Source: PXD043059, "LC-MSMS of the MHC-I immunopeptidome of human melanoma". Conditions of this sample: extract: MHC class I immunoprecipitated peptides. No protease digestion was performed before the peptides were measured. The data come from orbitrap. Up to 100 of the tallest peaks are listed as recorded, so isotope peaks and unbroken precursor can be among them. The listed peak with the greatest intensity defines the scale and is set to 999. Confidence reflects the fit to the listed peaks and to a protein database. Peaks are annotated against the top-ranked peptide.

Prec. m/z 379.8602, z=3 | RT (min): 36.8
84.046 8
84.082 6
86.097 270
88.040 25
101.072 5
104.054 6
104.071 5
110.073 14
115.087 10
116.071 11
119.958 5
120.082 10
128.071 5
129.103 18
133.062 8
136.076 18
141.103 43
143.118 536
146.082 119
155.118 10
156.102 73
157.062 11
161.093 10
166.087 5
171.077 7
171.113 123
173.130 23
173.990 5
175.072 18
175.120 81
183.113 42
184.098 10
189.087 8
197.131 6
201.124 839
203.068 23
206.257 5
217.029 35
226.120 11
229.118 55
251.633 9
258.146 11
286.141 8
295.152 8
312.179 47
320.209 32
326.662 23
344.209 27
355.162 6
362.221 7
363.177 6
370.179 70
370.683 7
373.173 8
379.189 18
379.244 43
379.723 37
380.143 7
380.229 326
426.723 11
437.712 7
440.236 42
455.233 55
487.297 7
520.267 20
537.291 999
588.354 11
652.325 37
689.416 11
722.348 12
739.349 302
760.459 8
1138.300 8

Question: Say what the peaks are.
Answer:
175.12 → y1
312.18 → y2
440.24 → y3
537.29 → y4
652.33 → y5
326.66 → y5²⁺
739.35 → y6
370.18 → y6²⁺
426.72 → y7²⁺
455.23 → y8²⁺
229.12 → b2
286.14 → b3
295.15 → y2-NH3
520.27 → y4-NH3
88.04 → a1
201.12 → a2
258.15 → a3
143.12 → internal IG-CO
171.11 → internal IG
175.07 → internal SD-CO
203.07 → internal SD
226.12 → internal PQ
363.18 → internal PQH
373.17 → internal GISD
84.05 → Q-NH3 immonium
86.10 → L/I immonium
101.07 → Q immonium
110.07 → H immonium
370.68 → y6²⁺ iso1

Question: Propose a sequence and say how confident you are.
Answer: DIGISDPQHR 99%

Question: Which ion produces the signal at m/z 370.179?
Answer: Ion: y6²⁺. m/z: 370.179. Corresponds to the last 6 residues (SDPQHR), charge 2+.

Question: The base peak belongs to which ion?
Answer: Peak m/z 537.291 -> y4: the last 4 residues (PQHR), charge 1+.